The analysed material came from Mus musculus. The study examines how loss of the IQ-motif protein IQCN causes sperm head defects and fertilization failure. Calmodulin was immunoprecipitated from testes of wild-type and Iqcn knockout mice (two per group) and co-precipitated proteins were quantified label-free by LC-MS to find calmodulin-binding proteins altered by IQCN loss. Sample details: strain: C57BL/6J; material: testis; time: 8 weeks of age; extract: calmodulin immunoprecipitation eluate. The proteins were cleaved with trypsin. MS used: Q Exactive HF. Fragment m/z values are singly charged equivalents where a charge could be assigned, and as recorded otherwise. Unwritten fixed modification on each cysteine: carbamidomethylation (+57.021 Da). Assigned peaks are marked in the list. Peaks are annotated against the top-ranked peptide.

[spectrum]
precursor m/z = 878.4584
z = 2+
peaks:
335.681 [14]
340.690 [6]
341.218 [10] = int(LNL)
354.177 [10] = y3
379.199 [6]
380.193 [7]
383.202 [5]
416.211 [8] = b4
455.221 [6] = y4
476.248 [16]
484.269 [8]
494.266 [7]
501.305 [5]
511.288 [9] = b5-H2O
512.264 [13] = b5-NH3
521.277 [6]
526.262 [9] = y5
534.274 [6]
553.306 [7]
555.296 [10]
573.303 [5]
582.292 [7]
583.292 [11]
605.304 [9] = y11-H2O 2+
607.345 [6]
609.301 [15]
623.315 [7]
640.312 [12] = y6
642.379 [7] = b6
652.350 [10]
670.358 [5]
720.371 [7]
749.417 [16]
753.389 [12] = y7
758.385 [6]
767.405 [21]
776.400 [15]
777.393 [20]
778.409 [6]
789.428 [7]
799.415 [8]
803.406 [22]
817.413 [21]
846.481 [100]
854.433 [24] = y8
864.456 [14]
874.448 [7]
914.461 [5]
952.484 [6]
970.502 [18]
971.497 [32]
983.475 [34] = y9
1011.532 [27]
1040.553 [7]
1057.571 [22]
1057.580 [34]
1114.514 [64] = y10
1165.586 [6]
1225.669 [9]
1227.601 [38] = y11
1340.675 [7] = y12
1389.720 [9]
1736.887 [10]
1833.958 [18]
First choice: TSLNLLMETLNATTPH
Est. probability: 90%
Alternatives: nothing close
Modifications: none
Formula: C75H126N20O26S
Monoisotopic mass: 1754.8873 Da
Mass error: +8.5 ppm
Explained intensity: 30%
Bonds covered: 10 of 15
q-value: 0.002
From protein: Unconventional myosin-Vb (Myo5b, P21271)
Position in protein: 639-654
Species: Mus musculus
Specificity: one end was not made by the enzyme
Order not fixed by the main ion series: T1-N4, T14-H16